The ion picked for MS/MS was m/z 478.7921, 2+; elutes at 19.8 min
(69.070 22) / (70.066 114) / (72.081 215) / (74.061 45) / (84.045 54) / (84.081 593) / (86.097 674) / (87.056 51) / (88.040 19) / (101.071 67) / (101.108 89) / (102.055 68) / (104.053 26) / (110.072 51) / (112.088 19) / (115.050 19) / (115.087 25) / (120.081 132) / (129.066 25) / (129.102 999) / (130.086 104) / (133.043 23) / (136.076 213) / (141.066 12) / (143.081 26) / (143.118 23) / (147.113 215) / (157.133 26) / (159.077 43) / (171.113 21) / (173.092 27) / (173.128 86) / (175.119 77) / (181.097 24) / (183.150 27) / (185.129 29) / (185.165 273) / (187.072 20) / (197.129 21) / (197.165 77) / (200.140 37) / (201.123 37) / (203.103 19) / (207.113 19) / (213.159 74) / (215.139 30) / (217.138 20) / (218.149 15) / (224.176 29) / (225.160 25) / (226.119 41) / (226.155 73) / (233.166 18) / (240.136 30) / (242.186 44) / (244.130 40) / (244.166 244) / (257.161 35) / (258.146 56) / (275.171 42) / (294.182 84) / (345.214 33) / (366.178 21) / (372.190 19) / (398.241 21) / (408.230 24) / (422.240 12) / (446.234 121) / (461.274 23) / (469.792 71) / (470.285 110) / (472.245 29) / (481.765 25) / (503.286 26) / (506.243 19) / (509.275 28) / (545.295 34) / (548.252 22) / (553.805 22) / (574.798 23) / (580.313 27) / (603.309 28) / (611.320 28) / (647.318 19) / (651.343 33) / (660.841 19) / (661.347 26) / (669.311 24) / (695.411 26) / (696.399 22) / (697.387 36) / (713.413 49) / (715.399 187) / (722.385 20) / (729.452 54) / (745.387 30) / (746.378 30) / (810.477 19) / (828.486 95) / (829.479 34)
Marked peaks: y1 = 147.113; y2 = 244.166; y3 = 345.214; y5 = 545.295; y7 = 715.399; y8 = 828.486; b2 = 242.186; b7 = 713.413; b8 = 810.477; y1-18 = 129.102; y1-17 = 130.086; y2-18 = 226.155; y4-18 = 398.241; y7-18 = 697.387; b2-18 = 224.176; b2-17 = 225.160; b7-18 = 695.411; b7-17 = 696.399; a1 = 101.108; p-18^2+ = 469.792; p-17^2+ = 470.285; immonium P = 70.066; immonium T = 74.061; immonium E-18 = 84.045; immonium K-17 = 84.081; immonium L/I = 86.097; immonium E = 102.055
Best hit: KLGLEATPK (very strong)
Mods: none; Calculated monoisotopic mass: 955.5702 Da; Error: -0.6 ppm; Share of listed intensity explained: 57%; Precursor neutral mass: 955.570 Da; Residues whose order the peaks leave open: G3-L4, E5-A6

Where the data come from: Digestion: trypsin.